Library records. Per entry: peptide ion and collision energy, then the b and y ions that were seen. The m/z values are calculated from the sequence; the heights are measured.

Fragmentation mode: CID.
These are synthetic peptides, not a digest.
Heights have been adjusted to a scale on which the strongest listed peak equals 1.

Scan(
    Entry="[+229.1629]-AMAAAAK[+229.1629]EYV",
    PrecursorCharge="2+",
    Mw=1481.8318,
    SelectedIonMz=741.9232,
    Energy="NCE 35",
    peakList={301.207: (0.170, "b1"), 432.248: (0.200, "b2"), 503.285: (0.230, "b3"), 537.331: (0.320, "b7 2+"), 574.322: (0.230, "b4"), 601.852: (1.000, "b8 2+"), 645.359: (0.210, "b5"), 683.384: (0.490, "b9 2+"), 716.396: (0.130, "b6"), 767.450: (0.150, "y4"), 838.487: (0.210, "y5"), 909.524: (0.260, "y6"), 980.561: (0.260, "y7"), 1051.599: (0.230, "y8"), 1182.639: (0.210, "y9")}
)

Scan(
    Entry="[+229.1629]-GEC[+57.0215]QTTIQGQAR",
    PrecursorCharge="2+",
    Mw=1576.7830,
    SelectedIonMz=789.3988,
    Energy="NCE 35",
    peakList={246.156: (0.043, "y2"), 287.192: (0.130, "b1"), 374.215: (0.087, "y3"), 416.234: (0.609, "b2"), 431.236: (0.261, "y4"), 501.770: (0.087, "y9 2+"), 559.295: (0.391, "y5"), 576.265: (0.217, "b3"), 672.379: (0.391, "y6"), 704.323: (0.478, "b4"), 773.426: (0.870, "y7"), 805.371: (0.348, "b5"), 874.474: (0.522, "y8"), 906.419: (0.783, "b6"), 1002.533: (0.478, "y9"), 1019.503: (1.000, "b7"), 1147.562: (0.913, "b8"), 1162.563: (0.870, "y10"), 1204.583: (0.261, "b9"), 1291.606: (0.217, "y11"), 1332.641: (0.217, "b10"), 1403.679: (0.435, "b11")}
)

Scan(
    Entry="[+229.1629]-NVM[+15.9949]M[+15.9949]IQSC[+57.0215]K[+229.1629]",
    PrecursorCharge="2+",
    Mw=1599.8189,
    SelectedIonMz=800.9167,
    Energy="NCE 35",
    peakList={344.213: (0.030, "b1"), 376.276: (0.020, "y1"), 443.282: (0.020, "b2"), 536.306: (0.020, "y2"), 590.317: (0.020, "b3"), 623.338: (0.040, "y3"), 737.352: (1.000, "b4"), 751.397: (0.040, "y4"), 850.436: (0.020, "b5"), 864.481: (0.010, "y5"), 978.495: (0.010, "b6"), 1011.516: (0.010, "y6"), 1158.552: (0.020, "y7"), 1225.558: (0.010, "b8"), 1257.620: (0.020, "y8")}
)

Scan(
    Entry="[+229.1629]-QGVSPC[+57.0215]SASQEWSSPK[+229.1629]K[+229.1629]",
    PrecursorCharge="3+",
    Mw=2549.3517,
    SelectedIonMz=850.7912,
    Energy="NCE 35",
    peakList={358.229: (0.230, "b1"), 376.276: (0.210, "y1"), 415.250: (0.240, "b2"), 415.797: (0.290, "y3 2+"), 459.313: (0.200, "y4 2+"), 502.829: (0.210, "y5 2+"), 514.319: (0.510, "b3"), 595.869: (0.660, "y6 2+"), 601.351: (0.730, "b4"), 660.390: (0.180, "y7 2+"), 724.419: (0.120, "y8 2+"), 733.534: (0.060, "y2"), 767.935: (0.240, "y9 2+"), 803.454: (0.140, "y10 2+"), 830.586: (0.860, "y3"), 858.434: (0.100, "b6"), 917.618: (0.510, "y4"), 926.985: (0.030, "y12 2+"), 945.466: (0.130, "b7"), 975.511: (1.000, "y13 2+"), 1004.650: (0.650, "y5"), 1016.503: (0.270, "b8"), 1019.027: (0.530, "y14 2+"), 1068.562: (0.110, "y15 2+"), 1088.049: (0.310, "b16 2+"), 1097.072: (0.770, "y16 2+"), 1103.535: (0.160, "b9"), 1190.730: (0.360, "y6"), 1231.594: (0.120, "b10"), 1319.772: (0.140, "y7"), 1360.636: (0.330, "b11"), 1447.831: (0.020, "y8"), 1534.863: (0.060, "y9"), 1546.716: (0.080, "b12"), 1605.900: (0.020, "y10"), 1633.748: (0.040, "b13"), 1692.932: (0.030, "y11"), 1720.780: (0.050, "b14")}
)

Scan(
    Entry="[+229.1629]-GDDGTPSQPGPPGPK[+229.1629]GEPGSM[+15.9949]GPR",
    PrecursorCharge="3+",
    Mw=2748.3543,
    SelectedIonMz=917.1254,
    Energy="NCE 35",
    peakList={402.219: (0.273, "b2"), 517.246: (1.000, "b3"), 675.315: (0.455, "b5"), 717.335: (0.455, "y7"), 804.922: (0.364, "y14 2+"), 859.399: (0.091, "b7"), 881.959: (0.727, "y16 2+"), 903.399: (0.091, "y9"), 987.458: (0.818, "b8"), 1017.021: (1.000, "b17 2+"), 1038.031: (0.182, "y19 2+"), 1117.065: (0.545, "y21 2+"), 1141.532: (0.364, "b10"), 1174.579: (0.273, "y22 2+"), 1288.129: (0.091, "b23 2+")}
)

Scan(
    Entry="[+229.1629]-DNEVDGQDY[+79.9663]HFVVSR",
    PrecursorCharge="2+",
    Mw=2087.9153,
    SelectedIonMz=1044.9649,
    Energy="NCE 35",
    peakList={345.197: (0.070, "b1"), 361.219: (0.030, "y3"), 459.240: (0.030, "b2"), 460.288: (0.050, "y4"), 588.283: (0.120, "b3"), 607.356: (0.050, "y5"), 687.351: (0.120, "b4"), 701.793: (0.020, "y11 2+"), 741.790: (0.030, "b10 2+"), 744.415: (0.050, "y6"), 802.378: (1.000, "b5"), 815.325: (0.030, "b11 2+"), 859.399: (0.040, "b6"), 864.859: (0.030, "b12 2+"), 872.870: (0.060, "y14 2+"), 914.393: (0.070, "b13 2+"), 957.909: (0.030, "b14 2+"), 987.458: (1.000, "b7"), 1102.485: (0.270, "b8"), 1287.552: (0.660, "y10"), 1345.515: (0.030, "b9"), 1402.579: (0.070, "y11"), 1482.574: (0.020, "b10"), 1501.647: (0.040, "y12"), 1629.642: (0.030, "b11"), 1630.690: (0.040, "y13"), 1728.710: (0.040, "b12"), 1744.733: (0.060, "y14"), 1827.779: (0.020, "b13"), 1914.811: (0.020, "b14")}
)

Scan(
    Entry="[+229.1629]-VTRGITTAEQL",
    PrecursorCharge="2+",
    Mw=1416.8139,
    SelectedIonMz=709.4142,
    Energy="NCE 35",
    peakList={260.160: (0.010, "y2"), 329.239: (0.070, "b1"), 389.203: (0.010, "y3"), 429.274: (0.030, "b6 2+"), 430.286: (0.020, "b2"), 479.798: (0.080, "b7 2+"), 515.316: (0.140, "b8 2+"), 579.838: (1.000, "b9 2+"), 586.387: (0.060, "b3"), 643.409: (0.960, "b4"), 662.336: (0.020, "y6"), 756.493: (0.090, "b5"), 857.541: (0.060, "b6"), 958.588: (0.040, "b7"), 988.542: (0.020, "y9"), 1029.625: (0.100, "b8"), 1089.590: (0.100, "y10"), 1158.668: (0.220, "b9"), 1286.727: (0.010, "b10")}
)

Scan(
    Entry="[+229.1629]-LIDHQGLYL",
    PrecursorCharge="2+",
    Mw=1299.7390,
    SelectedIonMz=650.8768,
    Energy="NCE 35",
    peakList={295.165: (0.030, "y2"), 343.254: (0.010, "b1"), 354.716: (0.030, "b4 2+"), 418.745: (0.180, "b5 2+"), 447.256: (0.710, "b6 2+"), 456.338: (0.010, "b2"), 503.798: (1.000, "b7 2+"), 571.365: (0.450, "b3"), 585.329: (0.460, "b8 2+"), 593.329: (0.050, "y5"), 708.424: (0.200, "b4"), 730.388: (0.030, "y6"), 836.483: (0.070, "b5"), 893.504: (0.030, "b6"), 1006.588: (0.040, "b7")}
)

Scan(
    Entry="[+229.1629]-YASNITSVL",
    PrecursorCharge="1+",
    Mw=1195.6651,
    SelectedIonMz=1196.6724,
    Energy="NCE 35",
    peakList={393.234: (0.250, "b1"), 464.271: (0.250, "b2"), 551.303: (0.250, "b3"), 665.346: (0.938, "b4"), 778.430: (1.000, "b5"), 879.477: (0.688, "b6"), 966.509: (0.688, "b7"), 1065.578: (0.562, "b8")}
)

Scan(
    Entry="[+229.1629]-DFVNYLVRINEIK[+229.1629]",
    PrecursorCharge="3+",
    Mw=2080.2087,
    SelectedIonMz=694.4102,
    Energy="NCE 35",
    peakList={345.197: (0.297, "b1"), 366.726: (0.016, "y4 2+"), 376.276: (0.391, "y1"), 489.360: (0.500, "y2"), 492.266: (0.250, "b2"), 501.319: (0.047, "y6 2+"), 550.853: (0.062, "y7 2+"), 591.334: (0.172, "b3"), 607.395: (0.078, "y8 2+"), 618.402: (0.438, "y3"), 675.393: (0.062, "b9 2+"), 705.377: (0.406, "b4"), 732.445: (0.547, "y4"), 745.948: (0.297, "y10 2+"), 795.482: (0.312, "y11 2+"), 796.935: (0.922, "b11 2+"), 845.529: (0.391, "y5"), 853.477: (0.281, "b12 2+"), 868.440: (1.000, "b5"), 981.524: (0.250, "b6"), 1001.630: (0.031, "y6"), 1080.593: (0.125, "b7"), 1100.699: (0.031, "y7"), 1592.863: (0.016, "b11"), 1705.948: (0.016, "b12")}
)

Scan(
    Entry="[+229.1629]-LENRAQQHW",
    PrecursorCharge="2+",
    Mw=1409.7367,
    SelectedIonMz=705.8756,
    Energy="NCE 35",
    peakList={342.156: (0.130, "y2"), 343.254: (0.110, "b1"), 371.724: (0.010, "b4 2+"), 407.243: (0.010, "b5 2+"), 470.215: (0.020, "y3"), 471.272: (0.070, "b6 2+"), 472.297: (0.260, "b2"), 535.301: (0.340, "b7 2+"), 586.340: (0.080, "b3"), 598.273: (0.020, "y4"), 603.831: (1.000, "b8 2+"), 669.310: (0.070, "y5"), 742.441: (0.070, "b4"), 813.478: (0.050, "b5"), 825.411: (0.040, "y6"), 939.454: (0.270, "y7"), 941.537: (0.150, "b6"), 1068.497: (0.140, "y8"), 1069.595: (0.330, "b7"), 1206.654: (0.020, "b8")}
)

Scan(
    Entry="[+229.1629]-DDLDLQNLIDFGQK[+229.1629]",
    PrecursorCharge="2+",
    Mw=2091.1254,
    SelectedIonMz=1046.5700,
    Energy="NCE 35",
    peakList={345.197: (0.040, "b1"), 376.276: (0.130, "y1"), 460.224: (0.180, "b2"), 504.334: (0.040, "y2"), 561.356: (0.130, "y3"), 573.308: (0.060, "b3"), 688.335: (0.500, "b4"), 708.424: (1.000, "y4"), 801.419: (0.100, "b5"), 816.962: (0.040, "y12 2+"), 823.451: (0.650, "y5"), 929.478: (0.240, "b6"), 936.535: (0.140, "y6"), 1049.619: (0.010, "y7"), 1156.605: (0.300, "b8"), 1163.662: (0.090, "y8"), 1269.689: (0.530, "b9"), 1291.721: (0.050, "y9"), 1384.716: (0.900, "b10"), 1404.805: (0.290, "y10"), 1519.832: (0.060, "y11"), 1531.784: (0.100, "b11"), 1588.806: (0.020, "b12"), 1632.916: (0.110, "y12"), 1716.864: (0.060, "b13"), 1747.943: (0.070, "y13")}
)

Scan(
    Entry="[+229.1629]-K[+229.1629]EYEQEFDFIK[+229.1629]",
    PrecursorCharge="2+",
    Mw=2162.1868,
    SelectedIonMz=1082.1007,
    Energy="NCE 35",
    peakList={376.276: (0.600, "y1"), 489.360: (0.110, "y2"), 568.821: (0.030, "b5 2+"), 578.316: (0.070, "y7 2+"), 587.428: (0.170, "b1"), 633.343: (0.060, "b6 2+"), 636.428: (1.000, "y3"), 716.471: (0.200, "b2"), 724.369: (0.010, "y9 2+"), 751.455: (0.100, "y4"), 764.390: (0.460, "b8 2+"), 837.924: (0.070, "b9 2+"), 879.534: (0.110, "b3"), 894.466: (0.110, "b10 2+"), 898.524: (0.150, "y5"), 1008.577: (0.270, "b4"), 1027.566: (0.070, "y6"), 1136.635: (0.090, "b5"), 1155.625: (0.070, "y7"), 1265.678: (0.160, "b6"), 1284.667: (0.050, "y8"), 1412.746: (0.060, "b7"), 1447.731: (0.060, "y9"), 1527.773: (0.610, "b8"), 1576.773: (0.040, "y10"), 1674.842: (0.060, "b9"), 1787.926: (0.050, "b10")}
)